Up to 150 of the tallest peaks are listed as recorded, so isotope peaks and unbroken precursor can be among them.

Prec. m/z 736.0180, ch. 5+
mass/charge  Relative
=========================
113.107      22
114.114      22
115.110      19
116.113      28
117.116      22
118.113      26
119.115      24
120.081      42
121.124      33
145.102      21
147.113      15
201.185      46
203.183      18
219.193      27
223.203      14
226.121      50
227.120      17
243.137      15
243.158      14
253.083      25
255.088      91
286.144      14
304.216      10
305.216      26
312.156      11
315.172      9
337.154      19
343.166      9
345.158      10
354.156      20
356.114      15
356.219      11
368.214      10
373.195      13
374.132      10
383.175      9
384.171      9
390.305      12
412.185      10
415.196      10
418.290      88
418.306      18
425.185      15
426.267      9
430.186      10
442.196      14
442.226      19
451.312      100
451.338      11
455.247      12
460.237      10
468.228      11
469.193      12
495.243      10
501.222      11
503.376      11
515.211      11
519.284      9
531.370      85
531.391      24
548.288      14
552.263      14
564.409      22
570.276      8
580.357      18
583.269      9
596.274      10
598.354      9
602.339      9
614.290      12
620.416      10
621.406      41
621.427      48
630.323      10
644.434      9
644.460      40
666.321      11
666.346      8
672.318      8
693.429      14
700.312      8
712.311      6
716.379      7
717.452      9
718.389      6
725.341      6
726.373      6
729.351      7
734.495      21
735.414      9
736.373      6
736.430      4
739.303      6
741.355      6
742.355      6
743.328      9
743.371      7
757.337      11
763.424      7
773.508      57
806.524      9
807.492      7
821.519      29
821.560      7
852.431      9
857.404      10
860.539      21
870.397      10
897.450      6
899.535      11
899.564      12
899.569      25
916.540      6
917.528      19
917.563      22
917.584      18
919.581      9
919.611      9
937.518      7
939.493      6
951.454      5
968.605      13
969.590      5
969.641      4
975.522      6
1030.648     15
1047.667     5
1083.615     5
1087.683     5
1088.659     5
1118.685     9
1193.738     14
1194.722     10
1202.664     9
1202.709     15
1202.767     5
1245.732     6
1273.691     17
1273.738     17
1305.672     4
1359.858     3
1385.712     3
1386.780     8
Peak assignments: 451.312 (y1 +K[+304.2054]), 564.409 (y2 +L), 621.427 (y3 +G), 968.605 (y6 +FSI), 1193.738 (y8 +PQ), 418.290 (b1 +[+304.2054]-I), 531.391 (b2 +L), 644.460 (b3 +L), 773.508 (b4 +E), 860.539 (b5 +S), 917.563 (b6 +G), 1030.648 (b7 +L), 1087.683 (b8 +G), 1202.709 (b9 +D), 1273.738 (b10 +A), 899.564 (b6-H2O), 390.305 (a1), 503.376 (a2), 1245.732 (a10), 356.219 (LLE internal), 630.323 (PQFSIG internal), 305.216 (cleaved tag), 113.107 (reporter ion), 114.114 (reporter ion), 115.110 (reporter ion), 116.113 (reporter ion), 117.116 (reporter ion), 118.113 (reporter ion), 119.115 (reporter ion)
Best match: [+304.2054]-ILLESGLGDAIVGGGVEDELLQPQFSIGLK[+304.2054]
Probability correct: 90%
Competing matches: n/a
Mass error: -1.6 ppm; Intensity explained: 33%; Backbone bonds with an ion: 15 of 29; Neutral mass: 3675.054 Da

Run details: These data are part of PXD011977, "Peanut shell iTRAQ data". The biological source of the sample is Arachis hypogaea. Recorded for this sample: run type: fraction series; material: shell; extract: high-pH reversed-phase peptide fraction; itraq channels: mixed treatment conditions. The protein sample was treated with trypsin for digestion. Measured on TripleTOF 5600.